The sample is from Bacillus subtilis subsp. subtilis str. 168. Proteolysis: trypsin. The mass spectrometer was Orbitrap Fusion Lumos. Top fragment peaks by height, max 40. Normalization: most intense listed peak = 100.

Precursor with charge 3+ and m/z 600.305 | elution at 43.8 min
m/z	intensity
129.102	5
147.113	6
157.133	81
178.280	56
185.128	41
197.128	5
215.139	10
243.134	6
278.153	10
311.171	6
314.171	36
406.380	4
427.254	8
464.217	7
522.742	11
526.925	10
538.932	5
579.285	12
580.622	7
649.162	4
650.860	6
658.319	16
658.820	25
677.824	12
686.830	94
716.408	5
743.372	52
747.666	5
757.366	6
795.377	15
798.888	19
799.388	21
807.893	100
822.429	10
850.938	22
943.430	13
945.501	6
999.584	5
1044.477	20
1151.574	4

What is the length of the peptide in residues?
18 residues long.

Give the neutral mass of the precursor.
1797.893 Da, the result of (m/z minus 1.00728) times 3.

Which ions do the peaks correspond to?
{"y_1": 147.113, "y_2": 278.153, "y_4": 464.217, "y_7": 757.366, "y_9": 943.430, "y_10": 1044.477, "y_10++": 522.742, "y_11++": 579.285, "y_13++": 658.319, "y_14++": 686.830, "y_15++": 743.372, "y_16++": 807.893, "y_16+++": 538.932, "b_2": 185.128, "b_3": 314.171, "b_4": 427.254, "y_1-H2O": 129.102, "y_14-H2O++": 677.824, "y_16-H2O++": 798.888, "a_2": 157.133, "internal TI-H2O": 197.128, "internal TI": 215.139, "internal IE": 243.134, "y_13++ 13C": 658.820, "y_16-H2O++ 13C": 799.388}

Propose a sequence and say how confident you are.
AIELGGTITGEHGVGEMK
Est. probability: 99%